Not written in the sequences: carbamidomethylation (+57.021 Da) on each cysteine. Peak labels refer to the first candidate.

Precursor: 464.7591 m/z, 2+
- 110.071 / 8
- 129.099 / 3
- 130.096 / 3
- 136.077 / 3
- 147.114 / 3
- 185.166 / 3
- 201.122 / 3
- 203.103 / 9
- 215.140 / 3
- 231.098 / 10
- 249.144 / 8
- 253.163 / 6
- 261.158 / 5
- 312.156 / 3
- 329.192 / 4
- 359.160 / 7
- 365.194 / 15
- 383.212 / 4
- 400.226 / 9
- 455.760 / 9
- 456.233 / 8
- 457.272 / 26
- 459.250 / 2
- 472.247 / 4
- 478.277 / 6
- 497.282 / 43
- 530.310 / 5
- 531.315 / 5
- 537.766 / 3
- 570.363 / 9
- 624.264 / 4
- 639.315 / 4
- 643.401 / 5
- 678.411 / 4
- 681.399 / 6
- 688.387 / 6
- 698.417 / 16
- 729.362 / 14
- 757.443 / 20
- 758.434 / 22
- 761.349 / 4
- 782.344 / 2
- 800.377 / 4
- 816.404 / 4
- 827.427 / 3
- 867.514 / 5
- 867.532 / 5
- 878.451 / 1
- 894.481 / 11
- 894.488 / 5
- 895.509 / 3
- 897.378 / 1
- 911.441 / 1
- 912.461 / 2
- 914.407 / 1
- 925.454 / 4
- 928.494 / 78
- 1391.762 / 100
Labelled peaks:
- y(1), 147.11
- y(2), 261.16
- y(4), 457.27
- y(5), 570.36
- y(6), 698.42
- b(2), 231.10
- b(3), 359.16
- b(4), 472.25
- y(6)-NH3, 681.40
- a(2), 203.10
- prec-H2O++, 455.76
Hits:
  TEQIPVNK (confident)
Modified residues: none
Theoretical neutral mass: 927.5025 Da
Mass error: +1.2 ppm
Explained intensity: 18%
Bonds covered: 5 of 7
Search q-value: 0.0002
Neutral mass: 927.504 Da
Residues the ladder does not order: T1-E2, P5-V6

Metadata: Proteolysis was carried out with trypsin.